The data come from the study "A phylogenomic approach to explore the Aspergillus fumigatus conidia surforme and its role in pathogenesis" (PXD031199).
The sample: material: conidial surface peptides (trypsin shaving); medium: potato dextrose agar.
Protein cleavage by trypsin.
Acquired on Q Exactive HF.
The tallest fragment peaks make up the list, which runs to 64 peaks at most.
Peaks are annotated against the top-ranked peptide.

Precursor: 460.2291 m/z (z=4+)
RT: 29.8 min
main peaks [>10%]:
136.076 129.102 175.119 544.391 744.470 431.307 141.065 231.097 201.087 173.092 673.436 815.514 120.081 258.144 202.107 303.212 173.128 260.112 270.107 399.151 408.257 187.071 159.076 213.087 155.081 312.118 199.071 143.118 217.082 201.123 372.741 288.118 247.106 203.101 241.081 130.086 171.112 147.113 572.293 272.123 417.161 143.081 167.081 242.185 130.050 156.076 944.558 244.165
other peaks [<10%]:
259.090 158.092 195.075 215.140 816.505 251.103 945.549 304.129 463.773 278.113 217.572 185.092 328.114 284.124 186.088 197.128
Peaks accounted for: 175.119 [y1], 303.212 [y2], 431.307 [y3], 544.391 [y4], 673.436 [y5], 744.470 [y6], 372.741 [y6(2+)], 815.514 [y7], 408.257 [y7(2+)], 944.558 [y8], 187.071 [b2], 288.118 [b3], 417.161 [b4], 158.092 [y1-NH3], 463.773 [y8-H2O(2+)], 270.107 [b3-H2O], 399.151 [b4-H2O], 159.076 [a2], 143.081 [internal AA], 173.092 [internal AE-CO], 186.088 [internal NA], 199.071 [internal DT-H2O], 201.087 [internal AE], 203.101 [internal TE-CO], 213.087 [internal TE-H2O], 217.082 [internal DT], 231.097 [internal TE], 241.081 [internal EE-H2O], 242.185 [internal IK], 259.090 [internal EE], 272.123 [internal EAA], 278.113 [internal YN], 136.076 [Imm-Y]
What it could be: {"ADTEYNAEEAAEIKKR": "99%"}
Modified residues: none; Share of listed intensity explained: 61%; Bonds covered: 11 of 15; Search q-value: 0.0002; Residues the ladder does not order: A1-D2, Y5-E8